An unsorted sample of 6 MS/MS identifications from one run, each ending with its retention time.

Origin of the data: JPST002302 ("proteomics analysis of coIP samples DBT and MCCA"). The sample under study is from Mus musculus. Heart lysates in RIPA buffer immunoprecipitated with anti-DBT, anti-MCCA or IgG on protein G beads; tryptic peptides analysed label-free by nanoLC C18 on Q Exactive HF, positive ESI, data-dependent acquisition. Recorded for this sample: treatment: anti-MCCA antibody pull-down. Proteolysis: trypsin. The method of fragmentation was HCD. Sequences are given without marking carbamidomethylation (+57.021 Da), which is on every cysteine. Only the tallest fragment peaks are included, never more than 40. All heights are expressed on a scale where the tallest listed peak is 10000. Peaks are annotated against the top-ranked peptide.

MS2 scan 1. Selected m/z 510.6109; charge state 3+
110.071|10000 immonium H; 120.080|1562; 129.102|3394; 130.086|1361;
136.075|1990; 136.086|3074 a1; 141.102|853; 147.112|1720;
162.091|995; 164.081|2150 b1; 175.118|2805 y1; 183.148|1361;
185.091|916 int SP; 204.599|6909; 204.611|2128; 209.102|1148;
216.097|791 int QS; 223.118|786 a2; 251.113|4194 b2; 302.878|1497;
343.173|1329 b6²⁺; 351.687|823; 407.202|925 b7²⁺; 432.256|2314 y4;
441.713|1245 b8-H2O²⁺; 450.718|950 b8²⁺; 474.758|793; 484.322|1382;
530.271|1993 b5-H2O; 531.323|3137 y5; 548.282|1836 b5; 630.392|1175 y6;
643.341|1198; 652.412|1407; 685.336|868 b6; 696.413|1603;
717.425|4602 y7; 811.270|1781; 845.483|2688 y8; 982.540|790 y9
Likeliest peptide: (+26)-HSPSIHQSVVAVSR (high)
Eluted at 12.6 min

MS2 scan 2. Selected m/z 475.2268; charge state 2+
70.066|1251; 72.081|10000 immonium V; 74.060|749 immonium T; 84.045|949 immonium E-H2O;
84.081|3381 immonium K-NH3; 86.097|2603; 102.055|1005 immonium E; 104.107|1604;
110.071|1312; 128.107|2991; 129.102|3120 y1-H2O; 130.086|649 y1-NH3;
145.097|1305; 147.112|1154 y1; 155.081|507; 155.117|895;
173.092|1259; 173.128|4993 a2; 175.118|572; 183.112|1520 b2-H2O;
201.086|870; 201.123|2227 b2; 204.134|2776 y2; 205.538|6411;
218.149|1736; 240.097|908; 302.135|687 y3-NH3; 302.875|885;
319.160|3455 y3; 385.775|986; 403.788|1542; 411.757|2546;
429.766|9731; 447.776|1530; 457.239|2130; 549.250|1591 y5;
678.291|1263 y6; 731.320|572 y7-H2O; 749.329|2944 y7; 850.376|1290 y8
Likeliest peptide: VTAETEN(deam)GK (very high)
Eluted at 5.2 min

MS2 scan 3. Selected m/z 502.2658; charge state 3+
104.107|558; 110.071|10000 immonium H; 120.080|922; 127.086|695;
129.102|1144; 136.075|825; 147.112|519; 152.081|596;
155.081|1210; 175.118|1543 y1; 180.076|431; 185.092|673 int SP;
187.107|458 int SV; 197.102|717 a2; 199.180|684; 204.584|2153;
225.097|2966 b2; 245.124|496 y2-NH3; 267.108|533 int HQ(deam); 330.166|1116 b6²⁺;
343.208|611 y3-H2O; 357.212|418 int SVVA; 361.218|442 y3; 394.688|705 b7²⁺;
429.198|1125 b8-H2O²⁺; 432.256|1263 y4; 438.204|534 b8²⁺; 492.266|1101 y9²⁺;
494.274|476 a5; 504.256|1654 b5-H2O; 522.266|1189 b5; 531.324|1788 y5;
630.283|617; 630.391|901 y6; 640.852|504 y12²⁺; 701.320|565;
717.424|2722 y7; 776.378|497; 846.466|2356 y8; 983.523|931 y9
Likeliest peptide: HSPSIHQ(deam)SVVAVSR (very high)
Eluted at 11.1 min

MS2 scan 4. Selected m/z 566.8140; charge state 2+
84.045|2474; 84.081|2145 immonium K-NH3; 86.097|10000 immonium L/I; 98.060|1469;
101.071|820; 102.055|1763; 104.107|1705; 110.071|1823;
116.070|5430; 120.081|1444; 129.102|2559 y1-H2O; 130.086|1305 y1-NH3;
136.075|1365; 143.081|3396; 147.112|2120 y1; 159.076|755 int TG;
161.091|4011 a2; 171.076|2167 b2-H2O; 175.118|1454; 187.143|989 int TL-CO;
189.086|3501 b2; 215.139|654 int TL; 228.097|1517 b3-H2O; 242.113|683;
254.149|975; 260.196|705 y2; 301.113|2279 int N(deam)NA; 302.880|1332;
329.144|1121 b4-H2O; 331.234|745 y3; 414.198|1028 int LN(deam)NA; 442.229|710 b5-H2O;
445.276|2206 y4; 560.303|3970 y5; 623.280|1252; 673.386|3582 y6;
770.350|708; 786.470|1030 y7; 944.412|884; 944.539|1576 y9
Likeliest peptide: STGTLLN(deam)NAIK (high)
Eluted at 16.2 min

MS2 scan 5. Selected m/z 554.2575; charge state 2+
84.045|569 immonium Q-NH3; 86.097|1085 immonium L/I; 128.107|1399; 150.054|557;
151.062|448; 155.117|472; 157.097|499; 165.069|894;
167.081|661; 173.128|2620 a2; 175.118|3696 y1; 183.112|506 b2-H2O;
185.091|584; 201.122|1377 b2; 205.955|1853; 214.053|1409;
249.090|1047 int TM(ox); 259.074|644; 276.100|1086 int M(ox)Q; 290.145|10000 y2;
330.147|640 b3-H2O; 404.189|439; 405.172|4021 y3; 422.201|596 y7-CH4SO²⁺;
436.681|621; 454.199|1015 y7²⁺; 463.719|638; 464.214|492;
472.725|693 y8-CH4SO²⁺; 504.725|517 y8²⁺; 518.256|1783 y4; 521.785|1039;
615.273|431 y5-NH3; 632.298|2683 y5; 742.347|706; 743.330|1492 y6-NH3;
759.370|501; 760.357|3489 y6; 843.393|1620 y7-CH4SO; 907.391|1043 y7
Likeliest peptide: VTM(ox)QNLN(deam)N(deam)R (very high)
Eluted at 6.9 min

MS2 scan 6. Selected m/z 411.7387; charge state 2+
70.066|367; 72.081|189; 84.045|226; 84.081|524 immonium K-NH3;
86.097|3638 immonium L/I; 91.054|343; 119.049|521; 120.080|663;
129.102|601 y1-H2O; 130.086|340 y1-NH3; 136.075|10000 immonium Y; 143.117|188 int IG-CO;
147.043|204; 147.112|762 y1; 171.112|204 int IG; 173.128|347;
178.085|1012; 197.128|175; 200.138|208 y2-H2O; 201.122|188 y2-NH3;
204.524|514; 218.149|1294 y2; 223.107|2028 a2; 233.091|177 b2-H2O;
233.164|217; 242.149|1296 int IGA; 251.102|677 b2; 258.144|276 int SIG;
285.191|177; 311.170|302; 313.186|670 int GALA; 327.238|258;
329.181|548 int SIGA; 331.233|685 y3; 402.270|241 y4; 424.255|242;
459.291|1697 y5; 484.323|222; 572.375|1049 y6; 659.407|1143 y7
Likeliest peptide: YSIGALAK (very high)
Eluted at 16.7 min